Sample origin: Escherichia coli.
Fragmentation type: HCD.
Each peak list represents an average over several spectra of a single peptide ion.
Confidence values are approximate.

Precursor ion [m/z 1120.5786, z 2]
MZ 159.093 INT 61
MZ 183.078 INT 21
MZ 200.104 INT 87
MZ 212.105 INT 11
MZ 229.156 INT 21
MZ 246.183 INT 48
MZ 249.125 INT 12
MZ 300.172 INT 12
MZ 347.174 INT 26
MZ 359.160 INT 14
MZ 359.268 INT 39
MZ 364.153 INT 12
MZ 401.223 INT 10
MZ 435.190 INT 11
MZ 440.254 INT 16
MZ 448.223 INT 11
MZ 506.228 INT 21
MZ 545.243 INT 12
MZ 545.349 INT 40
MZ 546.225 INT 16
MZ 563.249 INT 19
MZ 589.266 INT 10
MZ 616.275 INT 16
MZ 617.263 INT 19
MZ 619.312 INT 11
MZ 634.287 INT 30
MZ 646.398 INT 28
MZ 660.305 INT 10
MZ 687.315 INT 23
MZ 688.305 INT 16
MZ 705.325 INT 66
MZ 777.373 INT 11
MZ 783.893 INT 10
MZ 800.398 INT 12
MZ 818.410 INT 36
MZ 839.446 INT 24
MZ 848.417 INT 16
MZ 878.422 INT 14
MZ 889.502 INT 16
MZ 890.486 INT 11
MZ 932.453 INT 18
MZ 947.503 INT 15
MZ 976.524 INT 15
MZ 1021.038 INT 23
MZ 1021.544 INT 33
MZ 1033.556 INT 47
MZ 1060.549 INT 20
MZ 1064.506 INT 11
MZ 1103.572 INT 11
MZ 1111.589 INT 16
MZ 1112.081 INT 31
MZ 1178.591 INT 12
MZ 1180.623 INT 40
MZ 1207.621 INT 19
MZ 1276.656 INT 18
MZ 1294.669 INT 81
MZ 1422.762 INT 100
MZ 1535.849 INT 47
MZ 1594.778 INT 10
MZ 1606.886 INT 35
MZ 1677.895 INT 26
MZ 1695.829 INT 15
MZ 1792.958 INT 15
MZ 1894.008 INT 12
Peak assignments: 159.093 -> imm(W) | 183.078 -> b2-17 | 200.104 -> b2 | 229.156 -> y2-17 | 246.183 -> y2 | 249.125 -> internal-FT | 300.172 -> internal-WL | 347.174 -> b3 | 359.160 -> internal-TDAA | 359.268 -> y3 | 364.153 -> internal-FTD | 401.223 -> internal-TWL | 435.190 -> internal-FTDA | 448.223 -> b4 | 545.243 -> b5-18 | 545.349 -> y4 | 546.225 -> b5-17 | 563.249 -> b5 | 616.275 -> b6-18 | 617.263 -> b6-17 | 634.287 -> b6 | 646.398 -> y5 | 687.315 -> b7-18 | 688.305 -> b7-17 | 705.325 -> b7 | 800.398 -> b8-18 | 818.410 -> b8 | 848.417 -> b16^2 | 889.502 -> y7 | 932.453 -> b17-18^2 | 947.503 -> y17^2 | 976.524 -> y8 | 1021.038 -> y18^2 | 1021.544 -> y18^2 M+1 | 1033.556 -> y9 | 1060.549 -> b10 | 1111.589 -> precursor-18^2 | 1112.081 -> precursor-17^2 | 1180.623 -> y10 | 1207.621 -> b11 | 1276.656 -> y11-18 | 1294.669 -> y11 | 1422.762 -> y12 | 1535.849 -> y13 | 1594.778 -> b15 | 1606.886 -> y14 | 1695.829 -> b16 | 1792.958 -> y16 | 1894.008 -> y17
Top hit: AQFTDAAIKNFGSGWTWLVK, near certain, 99%
Mods: none | Molecular formula: C106H154N26O28 | Calculated monoisotopic mass: 2239.1426 Da | Bonds covered: 16 of 19 | Taxon: Escherichia coli | Order not shown by the fragments: A1-Q2, G14-W15, V19-K20